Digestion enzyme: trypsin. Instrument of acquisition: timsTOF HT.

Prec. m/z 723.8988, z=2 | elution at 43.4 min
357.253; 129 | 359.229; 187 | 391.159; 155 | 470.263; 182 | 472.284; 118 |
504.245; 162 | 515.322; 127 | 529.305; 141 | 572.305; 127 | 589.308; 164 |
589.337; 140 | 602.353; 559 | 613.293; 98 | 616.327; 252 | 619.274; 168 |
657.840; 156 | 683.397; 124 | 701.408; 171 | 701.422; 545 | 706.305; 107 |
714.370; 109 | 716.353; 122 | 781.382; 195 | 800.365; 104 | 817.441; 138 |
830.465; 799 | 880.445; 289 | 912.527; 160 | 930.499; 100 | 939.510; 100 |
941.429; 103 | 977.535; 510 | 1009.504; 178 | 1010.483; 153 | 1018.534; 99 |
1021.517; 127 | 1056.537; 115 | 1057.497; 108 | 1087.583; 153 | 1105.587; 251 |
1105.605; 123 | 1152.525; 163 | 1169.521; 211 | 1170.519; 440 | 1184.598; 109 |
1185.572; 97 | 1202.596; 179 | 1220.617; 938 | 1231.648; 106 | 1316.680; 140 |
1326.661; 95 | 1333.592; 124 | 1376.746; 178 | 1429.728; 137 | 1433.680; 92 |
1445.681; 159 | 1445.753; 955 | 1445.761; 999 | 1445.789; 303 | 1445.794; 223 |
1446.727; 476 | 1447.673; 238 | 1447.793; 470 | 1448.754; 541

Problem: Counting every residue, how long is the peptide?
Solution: The peptide has 13 residues.

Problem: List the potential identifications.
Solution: IIDQFEVSASLPK
Conf.: 0.99

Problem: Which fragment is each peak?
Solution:
ion	m/z
y_3	357.25
y_5	515.32
y_6	602.35
y_7	701.42
y_8	830.47
y_9	977.54
y_10	1105.59
y_11	1220.62
b_4	470.26
y_10-18	1087.58
y_12-17	1316.68
int IDQF	504.25

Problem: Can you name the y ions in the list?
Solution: y3, y5, y6, y7, y8, y9, y10 and y11.

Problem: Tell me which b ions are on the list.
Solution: b4.

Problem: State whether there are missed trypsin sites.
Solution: The peptide contains none.

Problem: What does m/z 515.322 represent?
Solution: The peak at m/z 515.322 is assigned to y_5, which represents the last 5 residues (ASLPK), charge 1+.